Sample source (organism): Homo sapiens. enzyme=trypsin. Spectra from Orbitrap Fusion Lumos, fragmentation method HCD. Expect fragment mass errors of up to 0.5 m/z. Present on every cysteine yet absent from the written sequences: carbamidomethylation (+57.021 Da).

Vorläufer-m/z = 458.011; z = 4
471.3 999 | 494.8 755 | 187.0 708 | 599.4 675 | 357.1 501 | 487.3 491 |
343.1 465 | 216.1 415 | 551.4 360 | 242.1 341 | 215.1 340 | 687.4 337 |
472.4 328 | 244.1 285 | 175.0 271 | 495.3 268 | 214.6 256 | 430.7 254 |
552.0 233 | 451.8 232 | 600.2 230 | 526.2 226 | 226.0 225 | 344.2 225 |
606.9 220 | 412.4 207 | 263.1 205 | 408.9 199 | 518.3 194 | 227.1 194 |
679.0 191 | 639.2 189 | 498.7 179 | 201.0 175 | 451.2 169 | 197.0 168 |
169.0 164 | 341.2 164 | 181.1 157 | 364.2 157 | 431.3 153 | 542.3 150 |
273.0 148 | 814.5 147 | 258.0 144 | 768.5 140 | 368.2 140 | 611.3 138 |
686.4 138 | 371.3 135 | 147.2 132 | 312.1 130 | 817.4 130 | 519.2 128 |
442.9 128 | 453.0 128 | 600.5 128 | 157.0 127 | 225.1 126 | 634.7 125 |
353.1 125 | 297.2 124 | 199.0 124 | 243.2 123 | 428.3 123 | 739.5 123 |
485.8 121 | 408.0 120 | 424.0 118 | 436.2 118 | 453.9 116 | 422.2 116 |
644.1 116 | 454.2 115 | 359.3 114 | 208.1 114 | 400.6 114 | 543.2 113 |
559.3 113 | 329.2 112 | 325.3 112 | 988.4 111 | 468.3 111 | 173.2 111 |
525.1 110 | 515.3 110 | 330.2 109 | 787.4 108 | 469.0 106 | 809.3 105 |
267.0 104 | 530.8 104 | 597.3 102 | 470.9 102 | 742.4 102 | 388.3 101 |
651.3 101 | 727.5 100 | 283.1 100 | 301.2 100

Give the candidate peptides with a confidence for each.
{"LQDVSGQLSSSKKPARK": "99%"}

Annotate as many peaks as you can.
147.2 -> y1, 471.3 -> y4, 599.4 -> y5, 727.5 -> y6, 814.5 -> y7, 494.8 -> y9++, 551.4 -> y10++, 644.1 -> y12++, 687.4 -> y13++, 242.1 -> b2, 357.1 -> b3, 225.1 -> b2-NH3, 526.2 -> b5-NH3, 472.4 -> y4 isotope